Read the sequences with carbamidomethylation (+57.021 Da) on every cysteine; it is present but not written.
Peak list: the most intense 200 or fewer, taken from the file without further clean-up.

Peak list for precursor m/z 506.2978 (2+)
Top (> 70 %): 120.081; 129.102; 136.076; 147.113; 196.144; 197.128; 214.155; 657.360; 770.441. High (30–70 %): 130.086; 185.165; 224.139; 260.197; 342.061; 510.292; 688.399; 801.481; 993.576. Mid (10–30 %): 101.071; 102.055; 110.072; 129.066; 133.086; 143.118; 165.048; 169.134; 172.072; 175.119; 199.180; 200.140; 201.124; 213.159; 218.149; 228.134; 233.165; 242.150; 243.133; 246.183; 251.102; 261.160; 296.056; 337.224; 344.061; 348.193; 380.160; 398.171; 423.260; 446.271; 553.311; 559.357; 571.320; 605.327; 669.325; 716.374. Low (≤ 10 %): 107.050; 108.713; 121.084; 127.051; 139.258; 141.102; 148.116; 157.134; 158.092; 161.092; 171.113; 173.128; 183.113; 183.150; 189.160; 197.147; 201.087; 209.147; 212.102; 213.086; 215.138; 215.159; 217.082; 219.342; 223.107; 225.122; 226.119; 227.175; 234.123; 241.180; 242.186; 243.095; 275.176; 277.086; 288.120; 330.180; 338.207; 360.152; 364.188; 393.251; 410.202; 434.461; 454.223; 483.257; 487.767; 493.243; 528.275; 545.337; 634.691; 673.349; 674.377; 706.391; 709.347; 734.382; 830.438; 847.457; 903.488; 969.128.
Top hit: QILFSYLK (confidence 99%)
Modifications: none | Formula: C50H78N10O12 | Theoretical neutral mass: 1010.5801 Da | Precursor mass error: +1.0 ppm | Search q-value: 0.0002 | Protein match: Cingulin-like 1 (cgnl1, F1R1I5) | Protein's organism: Danio rerio | Neutral mass: 1010.581 Da | Residues the ladder does not order: Q1-I2
Explained peaks: a1 (101.071), F immonium (120.081), F immonium+i (121.084), y1-H2O (129.102), y1-NH3 (130.086), Y immonium (136.076), y1 (147.113), y1+i (148.116), int. IL-CO (199.180), a2 (214.155), a2+i (215.159), int. SY-CO (223.107), b2-H2O (224.139), b2-NH3 (225.122), int. IL (227.175), int. LF-CO (233.165), b2 (242.150), y2-H2O (242.186), int. SY (251.102), y2 (260.197), int. LF (261.160), int. LFS-H2O (330.180), b3-H2O (337.224), b3-NH3 (338.207), int. LFS (348.193), int. SYL (364.188), int. FSY-H2O (380.160), int. FSY (398.171), y3 (423.260), y4 (510.292), b5-H2O (571.320), y5 (657.360), b6-H2O (734.382), y6 (770.441)

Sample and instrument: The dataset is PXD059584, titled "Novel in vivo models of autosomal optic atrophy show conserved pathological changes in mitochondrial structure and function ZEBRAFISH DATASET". Sample from Danio rerio. Sample conditions: material: larval heads. Proteolysis: trypsin. Spectra from Q Exactive. Fragment peaks have been charge-reduced to 1+ wherever their charge could be determined.